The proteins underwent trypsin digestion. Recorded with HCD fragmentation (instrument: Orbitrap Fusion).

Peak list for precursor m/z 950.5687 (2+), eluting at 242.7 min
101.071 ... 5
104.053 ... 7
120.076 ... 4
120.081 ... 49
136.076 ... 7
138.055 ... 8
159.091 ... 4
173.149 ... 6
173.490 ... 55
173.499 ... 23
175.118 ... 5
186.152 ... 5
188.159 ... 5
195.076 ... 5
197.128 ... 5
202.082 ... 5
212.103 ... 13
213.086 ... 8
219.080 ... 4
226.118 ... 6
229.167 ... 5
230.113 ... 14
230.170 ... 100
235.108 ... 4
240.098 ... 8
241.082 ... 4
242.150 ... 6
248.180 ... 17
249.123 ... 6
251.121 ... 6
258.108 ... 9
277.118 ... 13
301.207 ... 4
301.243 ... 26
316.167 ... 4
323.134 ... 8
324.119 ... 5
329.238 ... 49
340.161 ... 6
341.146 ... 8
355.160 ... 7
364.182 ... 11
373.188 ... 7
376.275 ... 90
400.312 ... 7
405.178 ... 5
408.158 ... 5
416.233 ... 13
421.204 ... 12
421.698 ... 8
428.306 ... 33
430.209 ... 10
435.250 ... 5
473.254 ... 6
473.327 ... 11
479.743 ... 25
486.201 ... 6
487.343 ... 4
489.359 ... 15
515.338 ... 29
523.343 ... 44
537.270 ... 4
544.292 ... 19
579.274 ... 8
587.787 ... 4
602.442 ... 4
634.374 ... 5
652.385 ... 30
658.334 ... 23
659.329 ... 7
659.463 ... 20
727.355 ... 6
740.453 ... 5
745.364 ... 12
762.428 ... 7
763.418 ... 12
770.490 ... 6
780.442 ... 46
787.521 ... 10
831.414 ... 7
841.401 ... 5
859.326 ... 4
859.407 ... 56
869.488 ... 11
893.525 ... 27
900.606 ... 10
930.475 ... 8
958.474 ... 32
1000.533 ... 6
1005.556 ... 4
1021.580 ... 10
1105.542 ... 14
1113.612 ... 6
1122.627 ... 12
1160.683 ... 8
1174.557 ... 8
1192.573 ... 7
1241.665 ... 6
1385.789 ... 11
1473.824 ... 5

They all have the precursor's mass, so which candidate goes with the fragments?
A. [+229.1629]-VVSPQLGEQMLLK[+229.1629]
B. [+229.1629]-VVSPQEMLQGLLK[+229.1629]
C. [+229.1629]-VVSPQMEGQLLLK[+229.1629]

B, sequence [+229.1629]-VVSPQEMLQGLLK[+229.1629].

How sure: firm, 99%
Fragment matches: 101.071 Imm-Q, 104.053 Imm-M, 230.170 tag ion, 301.243 a1, 329.238 b1, 355.160 internal-PQE, 373.188 internal-MLQ, 376.275 y1, 400.312 a2, 428.306 b2, 430.209 internal-MLQG, 486.201 internal-PQEM, 487.343 a3, 489.359 y2, 515.338 b3, 602.442 y3, 659.463 y4, 740.453 b5, 770.490 y5-NH3, 787.521 y5, 869.488 b6, 900.606 y6, 1000.533 b7, 1113.612 b8, 1160.683 y8, 1241.665 b9, 1385.789 y10
Likely co-fragmented peptide: [+229.1629]-ADGANSNVFSMFEQTQIQEFK[+229.1629], charge 3, m/z 950.47; its peaks: 416.233 b2, 473.254 b3, 523.343 y2, 544.292 b4, 652.385 y3, 658.334 b5, 745.364 b6, 780.442 y4, 859.407 b7, 893.525 y5, 958.474 b8, 1021.580 y6, 1105.542 b9, 1122.627 y7, 1192.573 b10